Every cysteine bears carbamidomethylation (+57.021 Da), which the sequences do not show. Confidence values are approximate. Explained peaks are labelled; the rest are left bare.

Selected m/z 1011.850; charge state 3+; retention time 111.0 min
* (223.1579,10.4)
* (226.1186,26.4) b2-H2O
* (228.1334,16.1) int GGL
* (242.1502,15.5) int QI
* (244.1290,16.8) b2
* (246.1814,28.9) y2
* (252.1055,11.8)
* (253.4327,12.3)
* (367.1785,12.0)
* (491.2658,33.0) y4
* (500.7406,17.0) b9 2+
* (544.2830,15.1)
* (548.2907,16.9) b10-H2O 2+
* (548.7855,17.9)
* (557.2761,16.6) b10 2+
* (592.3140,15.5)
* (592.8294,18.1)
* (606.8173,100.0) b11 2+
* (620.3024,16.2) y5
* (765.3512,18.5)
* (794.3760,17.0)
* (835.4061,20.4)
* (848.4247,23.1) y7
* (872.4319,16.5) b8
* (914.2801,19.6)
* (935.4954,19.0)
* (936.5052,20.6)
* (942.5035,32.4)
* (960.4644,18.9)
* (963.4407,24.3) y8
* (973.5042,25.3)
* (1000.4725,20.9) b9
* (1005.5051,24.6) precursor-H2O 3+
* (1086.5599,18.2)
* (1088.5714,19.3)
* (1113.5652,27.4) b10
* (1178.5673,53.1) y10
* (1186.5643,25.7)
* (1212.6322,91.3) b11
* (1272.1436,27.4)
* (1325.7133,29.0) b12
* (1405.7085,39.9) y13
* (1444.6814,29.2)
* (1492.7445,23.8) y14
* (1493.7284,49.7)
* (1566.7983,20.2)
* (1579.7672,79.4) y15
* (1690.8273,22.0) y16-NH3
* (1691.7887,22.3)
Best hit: DKGTGREQQIVIQSSGGLSKDDIENMVK via the M+1 peak - 90%
Elemental formula: C125H214N38O47S
Explained intensity: 60%
Cleavages seen: 15 of 27
Protein match: Stress-70 protein, mitochondrial (HSPA9, P38646)
Protein positions: 536-563
Species: Homo sapiens
Measured neutral mass: 3032.528 Da (M+1 peak)

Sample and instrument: Taxon: Homo sapiens. Recorded for this sample: material: colon mucosa biopsy (sigmoid); clinical group: ulcerative colitis (non-inflamed tissue); method: nanoLC C18, Q Exactive Plus, positive DDA, label-free. Peptides were generated by digestion with trypsin. Which fragmentation method? HCD.